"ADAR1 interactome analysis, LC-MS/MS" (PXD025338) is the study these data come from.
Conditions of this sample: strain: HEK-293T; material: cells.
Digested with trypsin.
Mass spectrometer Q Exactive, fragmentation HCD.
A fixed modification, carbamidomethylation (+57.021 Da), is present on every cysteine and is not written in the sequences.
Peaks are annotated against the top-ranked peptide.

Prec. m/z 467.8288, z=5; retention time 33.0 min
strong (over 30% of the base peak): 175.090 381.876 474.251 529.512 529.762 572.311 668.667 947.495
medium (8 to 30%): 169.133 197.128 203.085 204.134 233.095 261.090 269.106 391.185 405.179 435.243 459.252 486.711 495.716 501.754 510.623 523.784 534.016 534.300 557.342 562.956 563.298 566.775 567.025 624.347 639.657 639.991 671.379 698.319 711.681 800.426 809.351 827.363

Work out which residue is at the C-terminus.
K = lysine.

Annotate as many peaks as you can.
204.134 = y2 +GK, 557.342 = y5 +PKQ, 671.379 = y6 +N, 800.426 = y7 +E, 947.495 = y8 +F, 474.251 = y8++, 523.784 = y9++ +V, 572.311 = y10++ +P, 381.876 = y10+++, 562.956 = y14+++, 639.657 = y16+++ +TE, 668.667 = y17+++ +S, 711.681 = y18+++ +E, 203.085 = b2 +AM, 175.090 = a2, 169.133 = internal PV-CO, 197.128 = internal PV, 233.095 = internal ME-CO, 261.090 = internal ME, 639.991 = y16+++ iso1

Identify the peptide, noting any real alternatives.
AMESTESRHYPVFENPKQGK
Confidence: 99%
Other candidates: none close